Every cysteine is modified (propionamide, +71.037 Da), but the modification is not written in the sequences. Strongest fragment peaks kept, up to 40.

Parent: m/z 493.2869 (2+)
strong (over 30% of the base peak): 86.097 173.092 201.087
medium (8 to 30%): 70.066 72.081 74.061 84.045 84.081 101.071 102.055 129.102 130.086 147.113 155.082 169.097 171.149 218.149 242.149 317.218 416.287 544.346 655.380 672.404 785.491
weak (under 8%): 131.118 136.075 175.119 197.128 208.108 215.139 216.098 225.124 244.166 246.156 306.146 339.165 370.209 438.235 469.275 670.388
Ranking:
1. AEIQQVVAK (prob. 99%)
Molecular formula: C43H76N12O14
Share of listed intensity explained: 76%
Bonds covered: 7 of 8
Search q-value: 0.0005
From protein: Cell division topological specificity factor (PANT1444_LOCUS3624, A0A7S0E6J5)
Protein positions: 98-106
Stretches of unproven order: A1-E2
Fragment annotation: 72.081 [Imm-V]; 84.045 [Imm-E-H2O]; 84.081 [Imm-K-NH3]; 86.097 [Imm-L/I]; 101.071 [Imm-Q]; 102.055 [Imm-E]; 129.102 [y1-H2O]; 130.086 [y1-NH3]; 147.113 [y1]; 173.092 [a2]; 201.087 [b2]; 218.149 [y2]; 242.149 [internal IQ]; 317.218 [y3]; 370.209 [internal IQQ]; 416.287 [y4]; 469.275 [internal IQQV]; 544.346 [y5]; 655.380 [y6-NH3]; 672.404 [y6]; 785.491 [y7]

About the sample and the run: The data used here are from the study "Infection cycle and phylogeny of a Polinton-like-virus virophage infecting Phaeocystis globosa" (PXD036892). Sample conditions: method: Q Exactive HF. Protease: trypsin. For these spectra the fragmentation method was HCD.